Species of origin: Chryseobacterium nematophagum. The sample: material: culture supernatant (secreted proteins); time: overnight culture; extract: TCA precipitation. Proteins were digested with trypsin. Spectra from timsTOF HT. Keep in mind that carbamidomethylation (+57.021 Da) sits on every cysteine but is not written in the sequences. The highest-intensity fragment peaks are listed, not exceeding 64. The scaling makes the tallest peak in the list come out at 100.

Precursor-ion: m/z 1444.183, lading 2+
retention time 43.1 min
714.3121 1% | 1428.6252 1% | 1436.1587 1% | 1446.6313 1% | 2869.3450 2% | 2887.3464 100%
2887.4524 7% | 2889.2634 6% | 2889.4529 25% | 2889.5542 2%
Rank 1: ATHCMIMLNEENPENIYLETHISK [60%]
Neutral mass: 2886.351 Da
Labelled peaks:
714.3121 1% (b6) | 1428.6252 1% (?) | 1436.1587 1% (?) | 1446.6313 1% (?) | 2869.3450 2% (?) | 2887.3464 100% (p)
2887.4524 7% (?) | 2889.2634 6% (?) | 2889.4529 25% (?) | 2889.5542 2% (?)